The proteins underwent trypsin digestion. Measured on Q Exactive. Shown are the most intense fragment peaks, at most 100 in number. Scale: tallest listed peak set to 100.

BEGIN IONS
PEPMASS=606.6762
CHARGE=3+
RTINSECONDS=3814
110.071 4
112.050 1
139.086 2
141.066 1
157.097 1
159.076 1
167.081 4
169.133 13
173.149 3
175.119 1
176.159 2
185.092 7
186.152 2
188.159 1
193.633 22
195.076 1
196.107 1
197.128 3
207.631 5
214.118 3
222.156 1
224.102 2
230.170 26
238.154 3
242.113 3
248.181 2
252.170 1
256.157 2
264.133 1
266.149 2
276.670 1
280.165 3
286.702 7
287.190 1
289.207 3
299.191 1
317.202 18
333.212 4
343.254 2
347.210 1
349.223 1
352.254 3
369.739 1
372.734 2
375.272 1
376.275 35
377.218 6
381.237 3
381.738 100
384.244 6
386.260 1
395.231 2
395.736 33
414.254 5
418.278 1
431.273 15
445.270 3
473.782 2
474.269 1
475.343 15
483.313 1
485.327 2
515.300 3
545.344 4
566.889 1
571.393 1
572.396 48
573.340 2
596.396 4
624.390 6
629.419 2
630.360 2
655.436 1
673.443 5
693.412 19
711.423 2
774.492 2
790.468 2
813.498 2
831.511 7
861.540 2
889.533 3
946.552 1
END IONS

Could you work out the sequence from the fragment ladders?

The neutral mass calculated from the precursor m/z 606.6762 and charge 3+ is 1817.007 Da.

The y ions, taken from the C-terminus, build up from water plus a proton (19.018):
y1 376.275: +357.257 = K(+229.16)
y2 475.343: +99.068 = V
y3 572.396: +97.053 = P
y4 673.443: +101.047 = T
y5 774.492: +101.049 = T
y6 831.511: +57.019 = G
Between the last y ion and the whole peptide (MH+): 986.50 = a gap, left open

b series, N-terminal end first, starting from the mass of a proton (1.007):
b1 317.202: +316.195 = S with the terminal +229.16
b2 414.254: +97.052 = P
b4 624.390: +210.136 = possibly L/I + P (order not shown)

b 624.390 plus y 831.511 differs from the neutral mass plus two protons by 363.12 = a gap, left open

Result: [TMT6plex]-SP(210.136 Da)(363.12 Da)GTTPVK[TMT6plex], incomplete where a mass is shown.

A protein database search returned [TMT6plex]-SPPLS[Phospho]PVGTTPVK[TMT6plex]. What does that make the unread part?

210.136 = PL (calculated 210.137)
363.12 = S[Phospho]PV (calculated 363.120)
Whole peptide: calculated 1817.011 Da, measured 1817.007.

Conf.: near certain
Ions assigned: cleaved tag = 230.170; y3++ = 286.702; a1+ = 289.207; b1+ = 317.202; y1+ = 376.275; a2+ = 386.260; b2+ = 414.254; y2+ = 475.343; a3+ = 483.313; y3+ = 572.396; a4+ = 596.396; b4+ = 624.390; y4-H2O+ = 655.436; y4+ = 673.443; b5-H3PO4+ = 693.412; y5+ = 774.492; b6-H3PO4+ = 790.468; y6-H2O+ = 813.498; y6+ = 831.511; b7-H3PO4+ = 889.533; b8-H3PO4+ = 946.552